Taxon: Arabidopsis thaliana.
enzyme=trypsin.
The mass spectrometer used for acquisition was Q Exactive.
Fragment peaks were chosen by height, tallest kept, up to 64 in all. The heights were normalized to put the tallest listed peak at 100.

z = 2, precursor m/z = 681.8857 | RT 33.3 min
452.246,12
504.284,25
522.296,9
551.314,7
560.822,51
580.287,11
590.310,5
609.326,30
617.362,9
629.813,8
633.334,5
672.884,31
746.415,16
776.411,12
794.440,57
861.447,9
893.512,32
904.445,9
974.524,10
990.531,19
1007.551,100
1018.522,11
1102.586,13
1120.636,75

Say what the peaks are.
| m/z | ion |
|---|---|
| 1007.551 | y(8) |
| 1120.636 | y(9) |
| 794.440 | y(6) |
| 560.822 | y(9) 2+ |
| 893.512 | y(7) |
| 672.884 | precursor-H2O 2+ |
| 609.326 | y(5) |
| 504.284 | y(8) 2+ |
| 990.531 | y(8)-NH3 |
| 452.246 | b(4)-H2O |
| 522.296 | y(4) |
| 617.362 | y(10) 2+ |
| 551.314 | b(9) 2+ |

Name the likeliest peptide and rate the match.
* EIINVK[+57.0215]SFIDK (highly likely, 90%)

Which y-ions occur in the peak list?
y4, y5, y6, y7, y8, y9 and y10.

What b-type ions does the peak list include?
b9.

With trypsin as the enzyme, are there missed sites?
None.

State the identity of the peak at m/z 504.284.
The ion observed at m/z 504.284 is y(8) 2+. It represents the last 8 residues (NVKSFIDK), charge 2+.